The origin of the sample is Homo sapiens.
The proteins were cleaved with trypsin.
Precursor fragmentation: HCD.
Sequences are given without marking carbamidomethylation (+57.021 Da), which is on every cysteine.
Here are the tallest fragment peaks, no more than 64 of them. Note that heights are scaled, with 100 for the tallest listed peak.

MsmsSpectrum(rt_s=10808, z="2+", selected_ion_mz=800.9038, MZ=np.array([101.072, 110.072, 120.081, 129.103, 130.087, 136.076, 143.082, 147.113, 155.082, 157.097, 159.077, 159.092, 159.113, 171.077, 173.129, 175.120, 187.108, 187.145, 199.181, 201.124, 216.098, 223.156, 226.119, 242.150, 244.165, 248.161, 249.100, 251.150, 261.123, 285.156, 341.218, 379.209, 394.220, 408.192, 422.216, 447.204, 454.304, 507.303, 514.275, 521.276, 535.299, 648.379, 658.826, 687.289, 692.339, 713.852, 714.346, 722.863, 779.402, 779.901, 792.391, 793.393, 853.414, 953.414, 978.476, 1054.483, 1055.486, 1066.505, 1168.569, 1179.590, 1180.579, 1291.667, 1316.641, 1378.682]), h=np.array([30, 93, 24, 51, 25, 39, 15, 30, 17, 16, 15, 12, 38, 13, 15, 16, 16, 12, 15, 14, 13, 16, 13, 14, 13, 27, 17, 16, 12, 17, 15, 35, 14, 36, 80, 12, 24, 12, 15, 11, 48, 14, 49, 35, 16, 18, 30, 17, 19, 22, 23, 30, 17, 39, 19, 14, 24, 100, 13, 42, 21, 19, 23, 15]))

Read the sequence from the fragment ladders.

The precursor ion (m/z 800.9038, charge 2+) has a neutral mass of 1599.793 Da.

Beginning at water plus a proton (19.018), read the y ions from the C-terminus:
y1 147.113: +128.095 = K
y2 248.161: +101.048 = T
y3 408.192: +160.031 = C(+57.02)
y4 521.276: +113.084 = L/I
y6 692.339: +171.063 = a gap, perhaps G + N
y7 793.393: +101.054 = T
y8 953.414: +160.021 = C(+57.02)
y9 1066.505: +113.091 = L/I
y10 1179.590: +113.085 = L/I
y11 1316.641: +137.051 = H
Remainder from the last y ion to MH+: 284.16 = a gap, perhaps Q + R

The b-ion series, read from the N-terminus, with a start of 1.007 (one proton):
b? 157.097: +156.090 = a gap, perhaps R, or G + V
b? 285.156: +128.059 = Q
b? 422.216: +137.060 = H
b? 535.299: +113.083 = L/I
b? 648.379: +113.080 = L/I

These singly charged ions give only part of the sequence: <156.090>QHLLCT<171.063>LCTK. Leu and Ile weigh the same, so both are written L.

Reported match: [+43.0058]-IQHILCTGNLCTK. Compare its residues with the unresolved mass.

- [+43.0058]-I: calculated 156.090, observed 156.090
- GN: calculated 171.064, observed 171.063
Total: 1599.786 Da calculated, 1599.793 Da from the precursor.

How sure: 99%
Assigned peaks:
* 101.072 = imm Q
* 110.072 = imm H
* 129.103 = a1
* 130.087 = y1-NH3
* 147.113 = y1
* 157.097 = b1
* 159.077 = TG internal
* 223.156 = HI-CO internal
* 248.161 = y2
* 251.150 = HI internal
* 285.156 = b2
* 379.209 = QHI internal
* 394.220 = a3
* 408.192 = y3
* 422.216 = b3
* 507.303 = a4
* 521.276 = y4
* 535.299 = b4
* 648.379 = b5
* 658.826 = y11^2+
* 692.339 = y6
* 713.852 = y12-H2O^2+
* 714.346 = y12-NH3^2+
* 722.863 = y12^2+
* 792.391 = prec-NH3^2+
* 793.393 = y7
* 953.414 = y8
* 1066.505 = y9
* 1179.590 = y10
* 1316.641 = y11